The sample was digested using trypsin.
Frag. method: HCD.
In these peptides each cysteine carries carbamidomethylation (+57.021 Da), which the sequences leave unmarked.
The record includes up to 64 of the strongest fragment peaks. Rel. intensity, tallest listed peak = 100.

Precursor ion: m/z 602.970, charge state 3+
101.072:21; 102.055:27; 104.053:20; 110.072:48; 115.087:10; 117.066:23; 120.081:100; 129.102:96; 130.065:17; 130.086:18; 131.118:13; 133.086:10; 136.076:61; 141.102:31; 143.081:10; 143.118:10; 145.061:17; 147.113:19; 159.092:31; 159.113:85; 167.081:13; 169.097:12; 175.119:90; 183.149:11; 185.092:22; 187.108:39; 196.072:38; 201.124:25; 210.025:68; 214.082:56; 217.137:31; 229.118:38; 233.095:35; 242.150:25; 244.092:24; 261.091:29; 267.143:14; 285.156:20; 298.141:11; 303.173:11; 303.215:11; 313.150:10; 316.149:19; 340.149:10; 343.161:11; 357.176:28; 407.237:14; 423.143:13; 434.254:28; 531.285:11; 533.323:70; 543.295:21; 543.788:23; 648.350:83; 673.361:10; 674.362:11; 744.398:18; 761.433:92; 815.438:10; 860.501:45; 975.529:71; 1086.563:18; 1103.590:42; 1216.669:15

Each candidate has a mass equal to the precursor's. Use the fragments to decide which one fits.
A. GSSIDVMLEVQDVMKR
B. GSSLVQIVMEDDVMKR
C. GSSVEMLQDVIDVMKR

C
Ion types: b and y; matched: 7 for A, 6 for B and 12 for C.

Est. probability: 90%
Annotation: y1 +R = 175.119, y2 +K = 303.215, y3 +M = 434.254, y4 +V = 533.323, y5 +D = 648.350, y6 +I = 761.433, y7 +V = 860.501, y8 +D = 975.529, y9 +Q = 1103.590, y10 +L = 1216.669, y11^2 +M = 674.362, b2 +GS = 145.061, y9-NH3 = 1086.563, y9-H2O^2 = 543.295, y9-NH3^2 = 543.788, b3-H2O = 214.082, b4-H2O = 313.150, a2 = 117.066, internal-SVE-H2O = 298.141, internal-SVE = 316.149, internal-QDV = 343.161, internal-LQD = 357.176, immonium Q = 101.072, immonium E = 102.055, immonium M = 104.053